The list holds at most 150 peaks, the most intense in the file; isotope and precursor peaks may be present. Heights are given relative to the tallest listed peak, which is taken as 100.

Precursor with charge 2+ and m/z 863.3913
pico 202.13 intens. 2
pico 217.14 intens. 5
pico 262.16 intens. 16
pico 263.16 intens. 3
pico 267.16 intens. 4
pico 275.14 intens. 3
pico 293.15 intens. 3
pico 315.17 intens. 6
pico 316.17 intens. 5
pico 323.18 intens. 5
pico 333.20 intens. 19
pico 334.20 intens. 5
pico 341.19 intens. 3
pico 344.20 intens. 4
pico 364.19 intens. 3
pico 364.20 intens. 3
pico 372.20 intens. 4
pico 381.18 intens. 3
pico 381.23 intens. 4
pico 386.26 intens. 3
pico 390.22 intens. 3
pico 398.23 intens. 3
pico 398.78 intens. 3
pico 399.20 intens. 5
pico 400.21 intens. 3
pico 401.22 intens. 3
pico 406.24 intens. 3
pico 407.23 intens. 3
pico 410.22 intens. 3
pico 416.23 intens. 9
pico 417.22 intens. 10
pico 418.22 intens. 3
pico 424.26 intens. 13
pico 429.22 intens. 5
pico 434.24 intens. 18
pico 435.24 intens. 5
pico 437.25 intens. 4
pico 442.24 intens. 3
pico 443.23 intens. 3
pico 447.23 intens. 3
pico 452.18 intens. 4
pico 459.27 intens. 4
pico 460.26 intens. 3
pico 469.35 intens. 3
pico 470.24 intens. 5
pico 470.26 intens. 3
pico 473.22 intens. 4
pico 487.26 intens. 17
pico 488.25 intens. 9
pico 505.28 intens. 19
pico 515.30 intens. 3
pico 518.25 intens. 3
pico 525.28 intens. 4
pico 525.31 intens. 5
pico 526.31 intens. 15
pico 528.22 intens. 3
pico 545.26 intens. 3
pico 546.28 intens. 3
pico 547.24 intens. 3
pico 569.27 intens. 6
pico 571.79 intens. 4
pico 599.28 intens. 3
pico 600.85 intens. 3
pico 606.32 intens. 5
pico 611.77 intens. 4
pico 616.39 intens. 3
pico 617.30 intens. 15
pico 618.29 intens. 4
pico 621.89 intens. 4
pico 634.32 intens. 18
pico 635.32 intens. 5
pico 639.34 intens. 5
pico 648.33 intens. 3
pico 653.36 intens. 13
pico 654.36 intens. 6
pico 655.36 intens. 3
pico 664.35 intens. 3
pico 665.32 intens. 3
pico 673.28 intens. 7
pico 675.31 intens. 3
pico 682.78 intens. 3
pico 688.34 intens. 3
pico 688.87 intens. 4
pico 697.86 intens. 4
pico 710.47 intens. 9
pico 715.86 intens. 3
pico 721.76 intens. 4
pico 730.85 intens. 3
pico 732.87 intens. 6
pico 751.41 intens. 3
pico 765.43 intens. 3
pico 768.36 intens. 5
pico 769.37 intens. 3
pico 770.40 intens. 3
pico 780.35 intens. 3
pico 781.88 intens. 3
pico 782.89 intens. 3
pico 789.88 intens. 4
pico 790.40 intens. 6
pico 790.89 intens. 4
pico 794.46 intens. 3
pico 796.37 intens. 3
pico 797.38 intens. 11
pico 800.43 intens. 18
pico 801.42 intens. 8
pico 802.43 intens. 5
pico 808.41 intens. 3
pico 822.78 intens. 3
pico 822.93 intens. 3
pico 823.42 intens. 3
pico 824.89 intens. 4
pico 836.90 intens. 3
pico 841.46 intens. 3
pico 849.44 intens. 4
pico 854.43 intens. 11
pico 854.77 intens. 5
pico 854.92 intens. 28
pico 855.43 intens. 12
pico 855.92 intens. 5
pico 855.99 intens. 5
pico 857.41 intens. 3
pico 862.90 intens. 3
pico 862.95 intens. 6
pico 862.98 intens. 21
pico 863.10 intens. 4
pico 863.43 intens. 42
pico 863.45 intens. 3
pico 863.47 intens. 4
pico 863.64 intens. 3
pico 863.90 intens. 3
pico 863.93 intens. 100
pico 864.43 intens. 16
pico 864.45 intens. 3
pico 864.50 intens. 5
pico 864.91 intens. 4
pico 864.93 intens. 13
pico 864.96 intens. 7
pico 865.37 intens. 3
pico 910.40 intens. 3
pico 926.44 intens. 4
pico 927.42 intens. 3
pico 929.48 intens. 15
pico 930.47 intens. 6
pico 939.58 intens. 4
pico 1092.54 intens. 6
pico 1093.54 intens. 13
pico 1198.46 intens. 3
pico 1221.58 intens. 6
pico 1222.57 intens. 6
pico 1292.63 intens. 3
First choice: FNATAEYEFQTNYK
How sure: 99%
Not ruled out: none
PTMs: none
Theoretical neutral mass: 1724.7682 Da
Precursor error: -0.1 ppm
Explained intensity: 31%
Backbone bonds with an ion: 10 of 13
From protein: Protein BIM1 (BIM1, P40013)
Position in protein: 54-67
Species: Saccharomyces cerevisiae
Residues whose order the peaks leave open: F1-N2, N12-K14
Peak identities: 505.28 is b5 | 333.20 is b3 | 634.32 is b6 | 434.24 is b4 | 800.43 is y6 | 487.26 is b5-H2O | 262.16 is b2 | 929.48 is y7 | 617.30 is b6-NH3 | 653.36 is y5 | 424.26 is y3 | 854.43 is precursor-H2O^2 | 797.38 is b7 | 417.22 is b4-NH3 | 416.23 is b4-H2O | 801.42 is y6 isotope | 930.47 is y7 isotope | 1092.54 is y8 | 315.17 is b3-H2O | 654.36 is y5 isotope | 1221.58 is y9 | 435.24 is b4 isotope | 606.32 is a6 | 525.31 is y4 | 926.44 is b8 | 618.29 is b6-NH3 isotope | 780.35 is b7-NH3 | 1292.63 is y10 | 293.15 is y2-NH3 | 616.39 is b6-H2O | 418.22 is b4-NH3 isotope | 927.42 is b8 isotope

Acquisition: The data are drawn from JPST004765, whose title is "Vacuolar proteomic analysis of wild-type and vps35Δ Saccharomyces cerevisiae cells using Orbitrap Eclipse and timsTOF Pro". In terms of species, the sample is from Saccharomyces cerevisiae. Recorded for this sample: strain: BY4741; material: isolated vacuoles; genotype: vps35 deletion; time: stationary phase. The enzyme used for digestion was trypsin. The fragment scans are low resolution (about ±0.5 m/z).